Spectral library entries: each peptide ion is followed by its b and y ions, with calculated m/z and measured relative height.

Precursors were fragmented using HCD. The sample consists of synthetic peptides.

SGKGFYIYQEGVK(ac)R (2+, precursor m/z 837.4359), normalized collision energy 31
175.119(0.150) "y1+"
273.156(0.140) "b3+"
330.177(0.290) "b4+"
345.224(0.080) "y2+"
477.246(0.300) "b5+"
501.314(0.270) "y4+"
630.357(0.180) "y5+"
640.309(0.260) "b6+"
753.393(0.180) "b7+"
758.416(0.280) "y6+"
765.409(0.230) "y12++"
921.479(1.000) "y7+"
1034.563(0.690) "y8+"
1197.626(0.820) "y9+"
1344.695(0.380) "y10+"
1401.716(0.720) "y11+"

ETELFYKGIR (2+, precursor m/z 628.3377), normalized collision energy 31
175.119(0.100) "y1+"
345.224(0.270) "y3+"
360.140(0.210) "b3+"
392.229(0.150) "y6++"
448.771(0.240) "y7++"
473.319(0.290) "y4+"
563.816(0.230) "y9++"
636.383(0.630) "y5+"
783.451(1.000) "y6+"
896.535(0.490) "y7+"
1025.578(0.370) "y8+"

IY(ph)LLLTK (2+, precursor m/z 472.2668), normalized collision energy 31
147.113(0.340) "y1+"
248.160(0.500) "y2+"
357.121(0.840) "b2+"
361.245(0.360) "y3+"
470.205(1.000) "b3+"
474.329(0.200) "y4+"
583.289(0.520) "b4+"
587.413(0.430) "y5+"
696.373(0.050) "b5+"
830.442(0.710) "y6+"

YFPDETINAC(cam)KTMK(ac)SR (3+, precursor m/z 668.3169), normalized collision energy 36
175.119(0.250) "y1+"
262.151(0.090) "y2+"
311.139(0.160) "b2+"
432.257(0.190) "y3+"
476.739(0.090) "y7++"
512.257(0.070) "y8++"
563.297(0.330) "y4+"
569.279(0.220) "y9++"
625.821(0.160) "y10++"
664.345(0.730) "y5+"
676.345(0.250) "y11++"
740.866(0.240) "y12++"
792.440(0.400) "y6+"
798.379(0.480) "y13++"
846.906(0.510) "y14++"
952.470(0.660) "y7+"
1023.507(0.560) "y8+"
1137.550(1.000) "y9+"
1250.634(0.360) "y10+"
1351.682(0.060) "y11+"

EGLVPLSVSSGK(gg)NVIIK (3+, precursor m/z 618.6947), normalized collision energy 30
147.113(0.080) "y1+"
187.071(0.120) "b2+"
260.197(0.090) "y2+"
300.155(0.220) "b3+"
373.281(0.050) "y3+"
399.224(0.030) "b4+"
472.349(0.010) "y4+"
486.795(0.010) "y8++"
530.311(0.050) "y9++"
579.846(0.010) "y10++"
586.392(0.040) "y5+"
623.362(0.120) "y11++"
679.904(0.050) "y12++"
728.430(1.000) "y13++"
777.964(0.090) "y14++"
828.530(0.020) "y6+"
885.552(0.070) "y7+"
972.584(0.110) "y8+"
1059.616(0.200) "y9+"
1158.684(0.040) "y10+"
1245.716(0.110) "y11+"

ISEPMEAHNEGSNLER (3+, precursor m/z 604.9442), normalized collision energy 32
175.119(0.070) "y1+"
201.123(0.100) "b2+"
304.162(0.030) "y2+"
417.246(0.020) "y3+"
528.247(0.100) "y9++"
531.289(0.030) "y4+"
563.765(0.090) "y10++"
618.321(0.020) "y5+"
628.287(0.110) "y11++"
675.342(0.120) "y6+"
693.807(0.140) "y12++"
698.794(0.010) "b13++"
742.333(1.000) "y13++"
804.385(0.070) "y7+"
806.855(0.060) "y14++"
850.371(0.330) "y15++"
918.428(0.180) "y8+"
1055.486(0.150) "y9+"
1126.524(0.100) "y10+"
1255.566(0.050) "y11+"
1386.607(0.020) "y12+"
1483.659(0.010) "y13+"

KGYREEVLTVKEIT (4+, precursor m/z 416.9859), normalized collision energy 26
120.066(0.930) "y1+"
345.705(0.040) "y6++"
359.529(0.040) "b9+++"
382.190(0.290) "b6++"
431.725(1.000) "b7++"
478.265(0.250) "b12+++"
488.267(0.530) "b8++"
490.287(0.340) "y4+"
515.959(0.280) "b13+++"
516.303(0.380) "y9++"
538.790(0.430) "b9++"
588.325(0.210) "b10++"
589.356(0.220) "y5+"
652.372(0.110) "b11++"
690.403(0.140) "y6+"
716.893(0.280) "b12++"
862.442(0.070) "b7+"

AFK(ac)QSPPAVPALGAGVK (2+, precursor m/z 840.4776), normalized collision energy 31
147.113(0.030) "y1+"
219.113(0.040) "b2+"
389.218(0.380) "b3+"
431.261(0.050) "y5+"
517.277(0.030) "b4+"
533.290(0.010) "b10++"
538.827(0.170) "y12++"
544.345(0.050) "y6+"
604.309(0.100) "b5+"
712.435(0.520) "y8+"
811.504(0.060) "y9+"
882.541(0.030) "y10+"
968.520(0.010) "b9+"
979.594(0.190) "y11+"
1076.646(1.000) "y12+"
1163.678(0.350) "y13+"
1291.737(0.060) "y14+"

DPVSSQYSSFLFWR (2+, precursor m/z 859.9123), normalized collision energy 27
175.119(0.160) "y1+"
213.087(0.590) "b2+"
312.155(0.840) "b3+"
361.198(0.290) "y2+"
399.187(0.470) "b4+"
486.219(0.080) "b5+"
508.267(0.360) "y3+"
614.278(0.230) "b6+"
617.306(0.010) "y9++"
621.351(0.190) "y4+"
753.872(0.020) "y12++"
768.419(0.140) "y5+"
777.341(0.210) "b7+"
802.399(0.100) "y13++"
855.451(0.240) "y6+"
864.373(0.060) "b8+"
942.483(0.620) "y7+"
951.405(0.020) "b9+"
1098.474(0.020) "b10+"
1105.547(0.670) "y8+"
1211.558(0.040) "b11+"
1233.605(0.320) "y9+"
1320.637(0.530) "y10+"
1358.626(0.020) "b12+"
1407.669(1.000) "y11+"
1506.738(0.100) "y12+"

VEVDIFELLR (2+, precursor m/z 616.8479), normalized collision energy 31
175.119(0.090) "y1+"
229.118(0.890) "b2+"
288.203(0.050) "y2+"
328.187(0.100) "b3+"
395.745(0.010) "y6++"
401.287(0.090) "y3+"
443.214(0.130) "b4+"
530.330(0.170) "y4+"
556.298(0.020) "b5+"
677.398(0.700) "y5+"
790.482(0.340) "y6+"
905.509(0.740) "y7+"
1004.578(1.000) "y8+"
1133.620(0.140) "y9+"

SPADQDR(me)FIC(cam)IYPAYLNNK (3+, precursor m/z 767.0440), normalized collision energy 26
185.092(0.030) "b2+"
256.129(0.040) "b3+"
371.156(0.030) "b4+"
375.199(0.030) "y3+"
410.222(0.320) "y7++"
466.217(0.110) "b8++"
488.283(0.030) "y4+"
491.753(0.160) "y8++"
522.759(0.110) "b9++"
602.774(0.580) "b10++"
651.346(0.100) "y5+"
659.316(0.330) "b11++"
740.848(0.170) "b12++"
819.436(1.000) "y7+"
931.427(0.040) "b8+"
982.499(0.300) "y8+"
1022.501(0.050) "y16++"
1044.511(0.130) "b9+"
1058.020(0.110) "y17++"
1095.583(0.070) "y9+"
1204.542(0.040) "b10+"
1255.614(0.050) "y10+"
1317.626(0.120) "b11+"
1480.689(0.050) "b12+"

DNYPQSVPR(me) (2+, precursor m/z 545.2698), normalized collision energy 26
230.077(0.570) "b2+"
286.187(0.160) "y2+"
300.677(0.010) "y5++"
349.203(0.740) "y6++"
385.256(0.040) "y3+"
393.140(0.100) "b3+"
430.735(0.240) "y7++"
472.288(0.110) "y4+"
600.346(0.100) "y5+"
697.399(1.000) "y6+"
804.352(0.010) "b7+"
860.462(0.050) "y7+"

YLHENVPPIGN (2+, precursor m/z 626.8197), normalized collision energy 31
133.061(0.300) "y1+"
190.082(0.210) "y2+"
378.687(0.070) "b6++"
400.219(0.230) "y4+"
414.214(0.130) "b3+"
427.214(0.380) "b7++"
475.740(0.180) "b8++"
497.272(0.800) "y5+"
543.256(0.090) "b4+"
657.299(0.280) "b5+"
756.367(1.000) "b6+"
853.420(0.130) "b7+"